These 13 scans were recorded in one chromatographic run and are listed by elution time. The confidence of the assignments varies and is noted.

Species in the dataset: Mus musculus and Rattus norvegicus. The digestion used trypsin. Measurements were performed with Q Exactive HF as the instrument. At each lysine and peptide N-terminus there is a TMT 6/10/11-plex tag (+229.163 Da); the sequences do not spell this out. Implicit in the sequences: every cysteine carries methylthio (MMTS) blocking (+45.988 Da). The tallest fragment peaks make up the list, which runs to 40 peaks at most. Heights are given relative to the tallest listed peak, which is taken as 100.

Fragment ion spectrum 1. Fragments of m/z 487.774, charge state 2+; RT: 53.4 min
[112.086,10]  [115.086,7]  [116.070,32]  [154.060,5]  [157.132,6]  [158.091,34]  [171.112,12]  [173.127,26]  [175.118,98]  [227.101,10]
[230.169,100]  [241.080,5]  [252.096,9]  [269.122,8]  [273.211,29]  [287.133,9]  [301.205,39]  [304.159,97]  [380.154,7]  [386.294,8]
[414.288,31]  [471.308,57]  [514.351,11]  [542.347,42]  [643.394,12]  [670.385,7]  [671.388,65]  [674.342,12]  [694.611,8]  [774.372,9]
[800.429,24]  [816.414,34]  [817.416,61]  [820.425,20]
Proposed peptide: ALGAEER 0.90
Chemical formula: C38[13C]4H72N11[15N]O14
Intensity explained: 73%
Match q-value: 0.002
Assignments: 112.086 immonium R-NH3; 158.091 y1-NH3; 171.112 LG internal; 175.118 y1; 230.169 tag ion; 273.211 a1; 287.133 y2-NH3; 301.205 b1; 304.159 y2; 386.294 a2; 414.288 b2; 471.308 b3; 514.351 a4; 542.347 b4; 643.394 a5; 671.388 b5; 674.342 y6; 800.429 b6

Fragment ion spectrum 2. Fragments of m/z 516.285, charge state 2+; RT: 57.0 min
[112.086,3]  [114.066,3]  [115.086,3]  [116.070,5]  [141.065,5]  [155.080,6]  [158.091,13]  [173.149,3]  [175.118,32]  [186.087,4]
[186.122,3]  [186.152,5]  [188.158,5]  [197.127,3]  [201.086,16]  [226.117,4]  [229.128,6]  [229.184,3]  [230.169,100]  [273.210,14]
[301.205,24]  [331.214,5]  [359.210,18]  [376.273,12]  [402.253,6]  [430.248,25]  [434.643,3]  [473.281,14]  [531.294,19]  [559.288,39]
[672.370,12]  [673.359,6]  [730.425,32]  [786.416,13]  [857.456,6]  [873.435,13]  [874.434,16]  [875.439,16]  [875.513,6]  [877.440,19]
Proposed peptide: EAELNAR 0.75
Assignments: 112.086 immonium R-NH3; 158.091 y1-NH3; 175.118 y1; 229.128 y2-NH3; 230.169 tag ion; 331.214 a1; 359.210 b1; 402.253 a2; 430.248 b2; 473.281 y4; 531.294 a3; 559.288 b3; 672.370 b4; 673.359 y6; 786.416 b5; 857.456 b6

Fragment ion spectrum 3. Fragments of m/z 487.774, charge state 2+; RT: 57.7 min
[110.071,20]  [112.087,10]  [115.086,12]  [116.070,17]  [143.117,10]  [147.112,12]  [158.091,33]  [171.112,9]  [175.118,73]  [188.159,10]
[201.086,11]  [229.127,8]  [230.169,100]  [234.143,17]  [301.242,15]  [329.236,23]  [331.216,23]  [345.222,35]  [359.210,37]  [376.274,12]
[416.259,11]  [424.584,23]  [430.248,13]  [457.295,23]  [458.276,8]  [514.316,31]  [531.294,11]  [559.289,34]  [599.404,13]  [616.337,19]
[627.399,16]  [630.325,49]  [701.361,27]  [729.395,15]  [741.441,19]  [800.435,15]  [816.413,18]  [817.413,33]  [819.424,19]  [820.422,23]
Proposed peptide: EAELGAR 0.55
Assignments: 112.087 immonium R-NH3; 158.091 y1-NH3; 175.118 y1; 229.127 y2-NH3; 230.169 tag ion; 331.216 a1; 359.210 b1; 416.259 y4; 430.248 b2; 531.294 a3; 559.289 b3; 616.337 y6; 729.395 b5; 800.435 b6

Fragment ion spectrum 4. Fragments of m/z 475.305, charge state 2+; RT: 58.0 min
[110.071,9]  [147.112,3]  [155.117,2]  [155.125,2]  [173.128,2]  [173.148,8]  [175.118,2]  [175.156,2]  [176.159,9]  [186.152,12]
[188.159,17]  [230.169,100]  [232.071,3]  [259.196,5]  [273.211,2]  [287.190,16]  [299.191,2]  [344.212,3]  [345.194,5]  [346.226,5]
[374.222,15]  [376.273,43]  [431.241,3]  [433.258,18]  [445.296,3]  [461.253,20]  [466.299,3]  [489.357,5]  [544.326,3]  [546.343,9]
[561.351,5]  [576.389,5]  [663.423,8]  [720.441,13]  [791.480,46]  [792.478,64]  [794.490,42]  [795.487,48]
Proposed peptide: unassigned

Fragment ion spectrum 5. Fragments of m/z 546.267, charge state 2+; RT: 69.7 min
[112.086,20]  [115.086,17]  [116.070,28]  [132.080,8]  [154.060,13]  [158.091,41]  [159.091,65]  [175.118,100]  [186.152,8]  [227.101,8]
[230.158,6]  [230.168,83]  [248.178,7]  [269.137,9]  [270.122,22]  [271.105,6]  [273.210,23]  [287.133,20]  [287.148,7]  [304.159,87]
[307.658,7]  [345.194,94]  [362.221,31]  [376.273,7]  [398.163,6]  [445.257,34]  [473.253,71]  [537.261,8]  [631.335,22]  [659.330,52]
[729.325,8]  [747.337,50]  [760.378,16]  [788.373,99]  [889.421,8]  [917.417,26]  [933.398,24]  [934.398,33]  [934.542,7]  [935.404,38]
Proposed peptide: no confident match

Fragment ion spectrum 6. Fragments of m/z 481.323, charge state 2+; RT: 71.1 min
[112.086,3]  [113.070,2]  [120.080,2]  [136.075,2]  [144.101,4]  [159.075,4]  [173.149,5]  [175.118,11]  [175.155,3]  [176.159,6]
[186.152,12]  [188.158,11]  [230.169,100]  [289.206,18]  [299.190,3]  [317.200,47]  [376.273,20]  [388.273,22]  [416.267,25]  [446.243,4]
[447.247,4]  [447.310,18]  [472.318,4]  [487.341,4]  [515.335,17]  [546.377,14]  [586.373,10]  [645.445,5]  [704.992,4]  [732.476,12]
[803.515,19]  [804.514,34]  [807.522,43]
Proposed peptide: no peptide assigned

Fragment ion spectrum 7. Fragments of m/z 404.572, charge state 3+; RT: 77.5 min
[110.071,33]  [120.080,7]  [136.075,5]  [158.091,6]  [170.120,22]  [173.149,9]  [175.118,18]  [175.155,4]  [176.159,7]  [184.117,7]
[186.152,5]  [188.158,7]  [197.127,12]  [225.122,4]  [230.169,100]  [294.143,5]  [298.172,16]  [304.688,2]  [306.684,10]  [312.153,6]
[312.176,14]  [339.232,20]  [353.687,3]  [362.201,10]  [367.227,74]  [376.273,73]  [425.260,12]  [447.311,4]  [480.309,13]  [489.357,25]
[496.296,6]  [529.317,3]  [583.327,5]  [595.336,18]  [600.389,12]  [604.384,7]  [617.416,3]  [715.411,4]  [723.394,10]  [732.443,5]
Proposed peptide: no confident match

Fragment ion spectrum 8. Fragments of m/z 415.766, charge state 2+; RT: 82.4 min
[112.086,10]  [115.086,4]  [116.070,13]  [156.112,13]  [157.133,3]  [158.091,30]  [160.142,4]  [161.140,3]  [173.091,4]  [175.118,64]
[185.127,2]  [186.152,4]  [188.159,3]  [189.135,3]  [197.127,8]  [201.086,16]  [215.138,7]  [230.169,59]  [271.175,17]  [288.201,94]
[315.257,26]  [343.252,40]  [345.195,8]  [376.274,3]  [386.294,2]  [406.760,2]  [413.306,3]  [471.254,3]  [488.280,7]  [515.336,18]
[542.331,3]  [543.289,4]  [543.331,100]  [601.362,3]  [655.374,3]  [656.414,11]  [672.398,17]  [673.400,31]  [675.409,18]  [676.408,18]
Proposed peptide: none found

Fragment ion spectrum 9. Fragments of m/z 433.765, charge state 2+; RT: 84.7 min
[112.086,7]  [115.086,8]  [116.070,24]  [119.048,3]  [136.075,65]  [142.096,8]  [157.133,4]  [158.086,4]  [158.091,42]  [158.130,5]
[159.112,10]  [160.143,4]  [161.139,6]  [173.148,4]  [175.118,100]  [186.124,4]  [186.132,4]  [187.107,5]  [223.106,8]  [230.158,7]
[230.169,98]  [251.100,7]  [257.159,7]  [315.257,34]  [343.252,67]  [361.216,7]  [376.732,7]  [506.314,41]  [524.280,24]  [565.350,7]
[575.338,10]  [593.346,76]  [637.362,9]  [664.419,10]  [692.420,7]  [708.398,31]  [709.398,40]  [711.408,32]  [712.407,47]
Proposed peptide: no peptide assigned

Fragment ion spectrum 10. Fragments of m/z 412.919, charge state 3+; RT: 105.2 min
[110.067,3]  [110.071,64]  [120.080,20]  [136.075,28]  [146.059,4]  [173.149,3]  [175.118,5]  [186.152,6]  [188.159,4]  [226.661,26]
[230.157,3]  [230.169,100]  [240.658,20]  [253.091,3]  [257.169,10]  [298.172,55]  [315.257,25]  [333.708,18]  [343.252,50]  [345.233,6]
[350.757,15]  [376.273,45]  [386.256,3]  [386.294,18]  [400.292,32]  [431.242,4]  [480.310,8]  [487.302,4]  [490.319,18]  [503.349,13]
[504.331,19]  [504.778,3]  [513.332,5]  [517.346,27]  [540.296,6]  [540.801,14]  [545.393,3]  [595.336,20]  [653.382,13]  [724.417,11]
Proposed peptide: no peptide assigned

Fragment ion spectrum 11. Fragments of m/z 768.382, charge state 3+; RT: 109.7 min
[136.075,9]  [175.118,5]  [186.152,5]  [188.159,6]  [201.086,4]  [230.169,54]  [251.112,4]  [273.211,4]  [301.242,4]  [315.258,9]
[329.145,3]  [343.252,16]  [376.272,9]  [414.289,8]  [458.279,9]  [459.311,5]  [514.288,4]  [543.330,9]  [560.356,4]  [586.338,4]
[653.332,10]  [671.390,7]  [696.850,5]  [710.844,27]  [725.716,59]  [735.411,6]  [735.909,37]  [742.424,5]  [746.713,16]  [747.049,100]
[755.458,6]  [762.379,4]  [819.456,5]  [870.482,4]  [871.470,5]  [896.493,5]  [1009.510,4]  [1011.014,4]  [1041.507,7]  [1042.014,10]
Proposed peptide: none found

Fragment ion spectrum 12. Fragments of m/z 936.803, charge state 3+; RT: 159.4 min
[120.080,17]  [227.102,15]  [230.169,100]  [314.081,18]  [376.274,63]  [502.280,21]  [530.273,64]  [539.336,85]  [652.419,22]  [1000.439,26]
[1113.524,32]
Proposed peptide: unassigned

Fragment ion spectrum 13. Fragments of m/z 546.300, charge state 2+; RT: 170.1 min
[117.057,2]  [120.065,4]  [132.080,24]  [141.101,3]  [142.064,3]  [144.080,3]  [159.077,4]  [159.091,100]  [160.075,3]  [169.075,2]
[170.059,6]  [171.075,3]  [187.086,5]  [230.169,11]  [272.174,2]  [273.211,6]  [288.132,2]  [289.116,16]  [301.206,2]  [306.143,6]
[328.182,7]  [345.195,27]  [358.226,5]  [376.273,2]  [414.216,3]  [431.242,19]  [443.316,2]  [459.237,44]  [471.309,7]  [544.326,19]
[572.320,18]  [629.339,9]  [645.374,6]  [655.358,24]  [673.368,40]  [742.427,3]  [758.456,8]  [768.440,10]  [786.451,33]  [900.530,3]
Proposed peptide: unknown